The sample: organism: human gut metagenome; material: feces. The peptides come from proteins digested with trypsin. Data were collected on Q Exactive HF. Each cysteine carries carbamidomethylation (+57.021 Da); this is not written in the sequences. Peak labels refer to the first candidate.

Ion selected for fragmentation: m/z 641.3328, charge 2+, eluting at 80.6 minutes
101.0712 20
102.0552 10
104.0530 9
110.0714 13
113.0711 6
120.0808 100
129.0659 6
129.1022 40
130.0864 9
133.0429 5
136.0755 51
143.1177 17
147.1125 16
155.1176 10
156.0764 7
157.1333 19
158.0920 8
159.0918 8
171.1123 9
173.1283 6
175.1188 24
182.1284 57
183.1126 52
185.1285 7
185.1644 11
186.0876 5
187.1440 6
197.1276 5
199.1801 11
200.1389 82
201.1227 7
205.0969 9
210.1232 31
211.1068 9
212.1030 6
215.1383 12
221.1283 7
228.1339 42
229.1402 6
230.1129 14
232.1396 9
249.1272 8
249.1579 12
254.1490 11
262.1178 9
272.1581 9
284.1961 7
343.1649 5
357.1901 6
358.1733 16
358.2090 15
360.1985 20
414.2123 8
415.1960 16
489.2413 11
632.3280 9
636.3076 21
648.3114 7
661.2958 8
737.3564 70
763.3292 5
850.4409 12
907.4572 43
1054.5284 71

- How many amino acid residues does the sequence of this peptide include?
  Residues: 11.

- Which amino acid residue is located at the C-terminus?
  R (arginine).

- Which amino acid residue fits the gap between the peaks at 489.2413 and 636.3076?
  A gap of 147.0663 fits phenylalanine (F), residue mass 147.0684.

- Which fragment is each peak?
  175.1188 [y1 +R] | 232.1396 [y2 +G] | 360.1985 [y3 +Q] | 489.2413 [y4 +E] | 636.3076 [y5 +F] | 737.3564 [y6 +T] | 850.4409 [y7 +I] | 907.4572 [y8 +G] | 1054.5284 [y9 +F] | 228.1339 [b2 +QV] | 158.0920 [y1-NH3] | 210.1232 [b2-H2O] | 211.1068 [b2-NH3] | 357.1901 [b3-H2O] | 358.1733 [b3-NH3] | 414.2123 [b4-H2O] | 415.1960 [b4-NH3] | 101.0712 [a1] | 200.1389 [a2] | 632.3280 [precursor-H2O(2+)] | 143.1177 [internal GI-CO] | 171.1123 [internal GI] | 186.0876 [internal QG] | 187.1440 [internal IT-CO] | 197.1276 [internal IT-H2O] | 205.0969 [internal FG] | 215.1383 [internal IT] | 254.1490 [internal GIT-H2O] | 272.1581 [internal GIT] | 102.0552 [imm E] | 120.0808 [imm F]

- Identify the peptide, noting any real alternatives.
  QVFGITFEQGR, probability 99%

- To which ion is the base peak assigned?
  Ion: imm F. m/z: 120.0808. Corresponds to the immonium ion of phenylalanine.

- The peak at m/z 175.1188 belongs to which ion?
  The ion at m/z 175.1188 is y1, corresponding to the last residue (R), charge 1+.